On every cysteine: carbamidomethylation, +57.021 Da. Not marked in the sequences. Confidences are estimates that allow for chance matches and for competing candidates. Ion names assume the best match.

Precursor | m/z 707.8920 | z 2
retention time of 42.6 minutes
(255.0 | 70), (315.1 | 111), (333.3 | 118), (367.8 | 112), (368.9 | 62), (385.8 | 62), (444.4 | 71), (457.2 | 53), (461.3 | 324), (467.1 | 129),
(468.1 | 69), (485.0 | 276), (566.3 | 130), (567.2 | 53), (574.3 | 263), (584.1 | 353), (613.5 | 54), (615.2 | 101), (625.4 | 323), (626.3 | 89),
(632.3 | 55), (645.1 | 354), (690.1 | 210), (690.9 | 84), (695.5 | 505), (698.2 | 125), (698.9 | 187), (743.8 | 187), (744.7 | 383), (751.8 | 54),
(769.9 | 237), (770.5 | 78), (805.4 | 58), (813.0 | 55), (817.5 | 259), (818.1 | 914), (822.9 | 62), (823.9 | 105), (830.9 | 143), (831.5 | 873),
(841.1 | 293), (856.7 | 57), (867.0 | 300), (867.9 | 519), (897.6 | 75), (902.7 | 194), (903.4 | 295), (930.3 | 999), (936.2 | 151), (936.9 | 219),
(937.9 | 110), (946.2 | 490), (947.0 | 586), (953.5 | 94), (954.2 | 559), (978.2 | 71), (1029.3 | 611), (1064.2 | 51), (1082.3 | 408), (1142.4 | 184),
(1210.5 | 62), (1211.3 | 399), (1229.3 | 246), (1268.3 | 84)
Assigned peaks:
m/z 930.3: y8
m/z 831.5: y7
m/z 1029.3: y9
m/z 954.2: b9
m/z 1082.3: b10
m/z 1211.3: b11
m/z 645.1: y6
m/z 584.1: b6
m/z 841.1: b8
m/z 485.0: b5
m/z 574.3: y5
m/z 1229.3: y11
m/z 698.9: p-18^2
m/z 1142.4: y10
m/z 936.2: b9-18
m/z 467.1: b5-18
m/z 367.8: b4-18
m/z 615.2: y11^2
m/z 1268.3: b12
m/z 255.0: b3-18
m/z 385.8: b4
m/z 1064.2: b10-18
Sequence: GQSLVVWALQEGK [0.99]
Modifications: none; Molecular formula: C64H103N17O19; Calculated monoisotopic mass: 1413.7616 Da; Intensity explained: 46%; Bond coverage: 11 of 12; Protein: Glutamate synthase (NADH) small subunit (C8U37_10540, A0A2T5IMU9); Organism: Trichococcus patagoniensis; Measured neutral mass: 1413.769 Da

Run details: Organism of origin: Trichococcus patagoniensis. The peptides result from digestion with trypsin. The instrument was LTQ Orbitrap, and the fragmentation method was CID. Fragment m/z values are accurate only to about 0.5.